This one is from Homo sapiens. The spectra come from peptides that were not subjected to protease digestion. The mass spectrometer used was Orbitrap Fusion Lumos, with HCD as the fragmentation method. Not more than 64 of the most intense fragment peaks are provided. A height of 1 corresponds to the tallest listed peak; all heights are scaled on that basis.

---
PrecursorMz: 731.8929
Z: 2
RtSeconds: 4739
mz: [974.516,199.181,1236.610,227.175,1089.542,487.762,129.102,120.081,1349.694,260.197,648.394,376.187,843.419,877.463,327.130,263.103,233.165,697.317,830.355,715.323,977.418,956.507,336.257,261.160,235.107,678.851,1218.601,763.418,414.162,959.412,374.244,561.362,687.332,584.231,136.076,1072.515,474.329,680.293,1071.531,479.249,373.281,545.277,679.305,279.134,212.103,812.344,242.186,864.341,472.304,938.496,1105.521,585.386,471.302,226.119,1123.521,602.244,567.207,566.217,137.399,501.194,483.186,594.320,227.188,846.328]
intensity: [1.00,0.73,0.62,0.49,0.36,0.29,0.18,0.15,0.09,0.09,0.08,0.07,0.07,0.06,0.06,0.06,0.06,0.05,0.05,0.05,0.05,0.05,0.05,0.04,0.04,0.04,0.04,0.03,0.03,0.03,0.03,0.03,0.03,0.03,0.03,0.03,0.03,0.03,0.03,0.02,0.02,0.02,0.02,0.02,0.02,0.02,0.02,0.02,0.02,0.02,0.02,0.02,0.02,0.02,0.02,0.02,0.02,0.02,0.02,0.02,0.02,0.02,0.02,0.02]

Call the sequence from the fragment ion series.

The precursor appears at m/z 731.8929 with charge 2+; its neutral mass is 1461.771 Da.

With water plus a proton (19.018) as the starting point, the y ladder from the C-terminus reads:
y2 260.197: +241.179 = a gap, perhaps K + L/I
y3 373.281: +113.084 = L/I
y4 474.329: +101.048 = T
y5 561.362: +87.033 = S
y6 648.394: +87.032 = S
y7 763.418: +115.024 = D
y8 877.463: +114.045 = N
y9 974.516: +97.053 = P
y10 1089.542: +115.026 = D
y11 1236.610: +147.068 = F
y12 1349.694: +113.084 = L/I
Intact peptide (MH+) less the final y ion: 113.08 = L/I

b series read N-terminus first; origin at a proton (1.007):
b2 227.175: +226.168 = perhaps L/I + L/I
b3 374.244: +147.069 = F

Partial sequence: LLFDPNDSSTL[241.179 Da]. Read L as L or I.

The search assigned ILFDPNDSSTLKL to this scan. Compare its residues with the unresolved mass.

KL accounts for the 241.179 gap (calc. 241.179).
Its calculated mass is 1461.772 Da, and the precursor gives 1461.771.

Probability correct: 0.99
Fragment ions: 260.197 y2 | 373.281 y3 | 474.329 y4 | 561.362 y5 | 648.394 y6 | 763.418 y7 | 877.463 y8 | 974.516 y9 | 487.762 y9(2+) | 1089.542 y10 | 545.277 y10(2+) | 1236.610 y11 | 1349.694 y12 | 227.175 b2 | 374.244 b3 | 242.186 y2-H2O | 956.507 y9-H2O | 479.249 y9-NH3(2+) | 1071.531 y10-H2O | 1218.601 y11-H2O | 199.181 a2 | 212.103 internal PN | 233.165 internal LF-CO | 235.107 internal FD-CO | 261.160 internal LF | 263.103 internal FD | 327.130 internal DPN | 376.187 internal LFD | 414.162 internal PNDS | 501.194 internal PNDSS | 602.244 internal PNDSST | 120.081 Imm-F